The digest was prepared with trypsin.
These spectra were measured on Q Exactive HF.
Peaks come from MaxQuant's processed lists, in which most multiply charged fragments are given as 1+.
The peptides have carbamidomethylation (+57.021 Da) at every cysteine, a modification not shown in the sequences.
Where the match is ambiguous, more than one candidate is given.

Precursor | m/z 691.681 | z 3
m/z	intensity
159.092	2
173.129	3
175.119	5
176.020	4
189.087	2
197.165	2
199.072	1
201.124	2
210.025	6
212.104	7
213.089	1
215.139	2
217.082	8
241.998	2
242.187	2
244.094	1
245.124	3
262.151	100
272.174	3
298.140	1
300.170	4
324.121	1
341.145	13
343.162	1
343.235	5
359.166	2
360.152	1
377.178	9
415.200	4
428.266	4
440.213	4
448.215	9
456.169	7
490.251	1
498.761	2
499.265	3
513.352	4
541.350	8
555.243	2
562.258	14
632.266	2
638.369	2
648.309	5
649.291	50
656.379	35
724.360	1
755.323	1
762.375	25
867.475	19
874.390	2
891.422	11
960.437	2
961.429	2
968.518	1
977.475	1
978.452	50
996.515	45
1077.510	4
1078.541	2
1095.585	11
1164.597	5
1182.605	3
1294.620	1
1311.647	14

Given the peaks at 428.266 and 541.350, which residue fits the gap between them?
The gap amounts to 113.084; the matching residue is leucine or isoleucine (L/I) at residue mass 113.084.

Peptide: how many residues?
Residues: 18.

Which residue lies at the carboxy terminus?
Arginine [R].

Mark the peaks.
y1 175.119 | y2 262.151 | y3 377.178 | y4 448.215 | y5 562.258 | y6 649.291 | y7 762.375 | y8 891.422 | y9 978.452 | y10 1077.510 | b2 242.187 | b3 428.266 | b4 541.350 | b5 656.379 | b7 867.475 | b8 996.515 | b8²⁺ 498.761 | b9 1095.585 | b11 1311.647 | y2-NH3 245.124 | y3-H2O 359.166 | y3-NH3 360.152 | y6-NH3 632.266 | y8-NH3 874.390 | y9-H2O 960.437 | y9-NH3 961.429 | b5-H2O 638.369 | b8-NH3²⁺ 490.251 | b10-H2O 1164.597 | a4 513.352 | a8 968.518 | internal IS-CO 173.129 | internal SE-CO 189.087 | internal SE-H2O 199.072 | internal IS 201.124 | internal PN 212.104 | internal DP 213.089 | internal SE 217.082 | internal NE 244.094 | internal IW-CO 272.174 | internal IW 300.170 | internal PNE 341.145 | internal NEV 343.162 | internal WLD 415.200 | internal LDPN 440.213 | internal DPNE 456.169 | immonium W 159.092

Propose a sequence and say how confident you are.
  KIWLDPNEVSEISNAN(deam)SR, confident